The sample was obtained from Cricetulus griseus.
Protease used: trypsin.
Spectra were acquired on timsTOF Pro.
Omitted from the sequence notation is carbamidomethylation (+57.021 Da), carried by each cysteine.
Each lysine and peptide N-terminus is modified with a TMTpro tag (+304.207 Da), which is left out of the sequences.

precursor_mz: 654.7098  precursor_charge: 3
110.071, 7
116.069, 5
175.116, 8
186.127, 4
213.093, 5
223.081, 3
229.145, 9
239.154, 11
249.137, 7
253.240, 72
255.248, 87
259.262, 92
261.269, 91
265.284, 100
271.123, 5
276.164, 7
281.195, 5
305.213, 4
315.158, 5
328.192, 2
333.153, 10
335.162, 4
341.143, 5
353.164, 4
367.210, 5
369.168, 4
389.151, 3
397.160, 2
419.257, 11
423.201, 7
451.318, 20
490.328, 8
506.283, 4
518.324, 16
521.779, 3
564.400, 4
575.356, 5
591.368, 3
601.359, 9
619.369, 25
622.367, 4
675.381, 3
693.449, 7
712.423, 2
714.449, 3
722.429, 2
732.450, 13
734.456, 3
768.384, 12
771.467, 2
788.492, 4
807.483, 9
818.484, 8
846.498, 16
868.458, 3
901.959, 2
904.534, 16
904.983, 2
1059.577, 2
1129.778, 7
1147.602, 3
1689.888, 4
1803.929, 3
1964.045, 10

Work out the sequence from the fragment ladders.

Since the precursor at m/z 654.7098 has charge 3+, its neutral mass is 1961.108 Da.

The y series is read from the C-terminus and starts from water plus a proton (19.018):
y1 451.318: +432.300 = K(+304.21)
y2 564.400: +113.082 = L/I
y3 693.449: +129.049 = E
y4 807.483: +114.034 = N
y5 904.534: +97.051 = P
Remainder from the last y ion to MH+: 1057.58 = an open gap

Take a proton (1.007) as the start and read the b series from the N-terminus:
b1 419.257: +418.250 = N with the terminal +304.21
b2 518.324: +99.067 = V
b3 619.369: +101.045 = T
b4 732.450: +113.081 = L/I
b5 846.498: +114.048 = N

Across the two ladders, b 846.498 to the complement of y 904.534: 212.09 = a mass that would fit D + P

Putting the steps together: NVTLN{212.09}PNELK. This is not a full sequence. L is written for L/I.

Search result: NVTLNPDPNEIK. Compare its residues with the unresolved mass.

212.09 Da is PD, whose residues add up to 212.080.
Calculated mass 1961.108 Da; observed 1961.108 Da.

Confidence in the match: very strong
Fragment assignments:
305.213 → intact tag
419.257 → b1+
451.318 → y1+
490.328 → a2+
518.324 → b2+
564.400 → y2+
591.368 → a3+
601.359 → b3-H2O+
619.369 → b3+
693.449 → y3+
714.449 → b4-H2O+
732.450 → b4+
807.483 → y4+
846.498 → b5+
904.534 → y5+